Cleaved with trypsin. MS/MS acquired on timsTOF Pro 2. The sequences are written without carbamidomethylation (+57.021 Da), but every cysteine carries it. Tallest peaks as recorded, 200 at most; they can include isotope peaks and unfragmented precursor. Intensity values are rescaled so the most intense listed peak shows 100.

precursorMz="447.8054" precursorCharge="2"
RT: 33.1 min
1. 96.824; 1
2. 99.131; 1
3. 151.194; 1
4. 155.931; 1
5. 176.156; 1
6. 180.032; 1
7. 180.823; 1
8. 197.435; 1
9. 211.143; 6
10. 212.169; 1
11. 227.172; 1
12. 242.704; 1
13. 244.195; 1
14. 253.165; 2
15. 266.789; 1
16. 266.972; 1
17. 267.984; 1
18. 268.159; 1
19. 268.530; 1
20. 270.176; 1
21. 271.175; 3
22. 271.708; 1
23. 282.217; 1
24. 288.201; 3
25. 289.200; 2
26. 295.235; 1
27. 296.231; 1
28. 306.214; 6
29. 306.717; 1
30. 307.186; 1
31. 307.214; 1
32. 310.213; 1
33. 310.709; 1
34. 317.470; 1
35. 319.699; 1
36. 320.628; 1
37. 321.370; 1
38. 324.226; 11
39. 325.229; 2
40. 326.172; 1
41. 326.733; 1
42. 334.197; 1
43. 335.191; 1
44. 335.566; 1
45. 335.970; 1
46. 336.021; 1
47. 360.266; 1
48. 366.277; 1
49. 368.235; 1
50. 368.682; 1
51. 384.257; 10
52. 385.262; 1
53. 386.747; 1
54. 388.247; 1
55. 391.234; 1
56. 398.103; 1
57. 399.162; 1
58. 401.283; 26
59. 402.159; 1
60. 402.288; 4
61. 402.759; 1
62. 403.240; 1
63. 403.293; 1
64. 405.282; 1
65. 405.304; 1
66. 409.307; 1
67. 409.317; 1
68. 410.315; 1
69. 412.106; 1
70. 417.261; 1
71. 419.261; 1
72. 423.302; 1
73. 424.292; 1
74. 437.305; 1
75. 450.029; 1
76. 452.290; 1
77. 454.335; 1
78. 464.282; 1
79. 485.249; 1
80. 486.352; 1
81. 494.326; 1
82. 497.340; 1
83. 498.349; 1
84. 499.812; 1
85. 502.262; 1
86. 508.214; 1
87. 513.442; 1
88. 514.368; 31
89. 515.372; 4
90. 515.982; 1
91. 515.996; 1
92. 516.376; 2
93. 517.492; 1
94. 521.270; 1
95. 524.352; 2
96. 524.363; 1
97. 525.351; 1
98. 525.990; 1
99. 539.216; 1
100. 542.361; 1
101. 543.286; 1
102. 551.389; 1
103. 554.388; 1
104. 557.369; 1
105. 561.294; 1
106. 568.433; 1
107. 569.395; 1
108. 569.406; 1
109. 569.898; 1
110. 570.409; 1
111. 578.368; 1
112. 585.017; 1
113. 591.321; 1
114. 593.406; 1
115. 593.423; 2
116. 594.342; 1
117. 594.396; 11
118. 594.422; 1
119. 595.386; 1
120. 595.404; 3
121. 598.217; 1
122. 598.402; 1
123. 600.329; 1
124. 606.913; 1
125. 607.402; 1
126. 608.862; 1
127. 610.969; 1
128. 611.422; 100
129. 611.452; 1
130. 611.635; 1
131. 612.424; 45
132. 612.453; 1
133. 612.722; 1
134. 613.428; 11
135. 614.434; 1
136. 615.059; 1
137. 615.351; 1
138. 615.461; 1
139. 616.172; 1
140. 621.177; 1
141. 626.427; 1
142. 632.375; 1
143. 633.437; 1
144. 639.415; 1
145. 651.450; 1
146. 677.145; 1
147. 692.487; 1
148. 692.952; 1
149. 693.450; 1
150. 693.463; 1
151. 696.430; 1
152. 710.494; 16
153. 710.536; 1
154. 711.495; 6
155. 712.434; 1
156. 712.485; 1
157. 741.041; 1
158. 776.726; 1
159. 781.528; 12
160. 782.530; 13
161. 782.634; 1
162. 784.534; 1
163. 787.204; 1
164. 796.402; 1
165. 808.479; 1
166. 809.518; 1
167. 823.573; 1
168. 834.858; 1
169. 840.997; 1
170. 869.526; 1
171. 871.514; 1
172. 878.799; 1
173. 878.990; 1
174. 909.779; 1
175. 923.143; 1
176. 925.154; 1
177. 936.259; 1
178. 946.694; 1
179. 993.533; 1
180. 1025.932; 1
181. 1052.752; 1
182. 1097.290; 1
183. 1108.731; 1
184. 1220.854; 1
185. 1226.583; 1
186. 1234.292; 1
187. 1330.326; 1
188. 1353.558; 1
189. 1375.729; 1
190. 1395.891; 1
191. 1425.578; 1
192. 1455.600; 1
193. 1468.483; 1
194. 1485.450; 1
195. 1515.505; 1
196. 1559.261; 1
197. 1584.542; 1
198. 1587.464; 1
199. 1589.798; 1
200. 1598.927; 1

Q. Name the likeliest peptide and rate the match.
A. IPVALLIR [99%]

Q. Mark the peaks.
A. y2+ +IR 288.20, y3+ +L 401.28, y4+ +L 514.37, y7+ +PVA 781.53, b2+ +IP 211.14, b3+ +V 310.21, b5+ +AL 494.33, y2-NH3+ 271.18, y3-NH3+ 384.26, y4-NH3+ 497.34, a3+ 282.22, y3-NH3+ M+1 385.26, y3+ M+1 402.29, y3+ M+2 403.29, y4+ M+1 515.37, y4+ M+2 516.38

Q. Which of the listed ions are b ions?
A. b2, b3 and b5.